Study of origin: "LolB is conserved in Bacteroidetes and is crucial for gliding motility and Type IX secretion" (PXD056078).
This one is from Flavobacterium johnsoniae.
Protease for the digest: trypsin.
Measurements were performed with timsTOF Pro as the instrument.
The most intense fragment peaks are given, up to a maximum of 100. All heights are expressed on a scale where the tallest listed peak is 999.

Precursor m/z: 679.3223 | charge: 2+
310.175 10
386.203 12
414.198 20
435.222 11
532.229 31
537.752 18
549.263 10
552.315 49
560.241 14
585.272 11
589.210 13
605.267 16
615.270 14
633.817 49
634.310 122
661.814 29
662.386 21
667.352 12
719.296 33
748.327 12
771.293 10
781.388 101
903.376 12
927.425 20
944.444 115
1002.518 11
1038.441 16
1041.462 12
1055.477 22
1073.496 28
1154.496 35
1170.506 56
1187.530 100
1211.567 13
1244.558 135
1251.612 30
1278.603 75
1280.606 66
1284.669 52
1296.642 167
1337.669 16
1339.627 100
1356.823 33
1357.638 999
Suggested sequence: LGNEYNDNKYK (confident)
Mass error: -0.7 ppm | Bond coverage: 8 of 10 | Residues whose order the peaks leave open: N8-K9, Y10-K11
Fragment ions: y2 = 310.18 | y4 = 552.32 | y5 = 667.35 | y6 = 781.39 | y7 = 944.44 | y8 = 1073.50 | y9 = 1187.53 | y10 = 1244.56 | b4 = 414.20 | y7-NH3 = 927.43 | y8-H2O = 1055.48 | y9-NH3 = 1170.51 | y9-H2O^2 = 585.27 | b5-NH3 = 560.24 | a4 = 386.20 | prec = 1357.64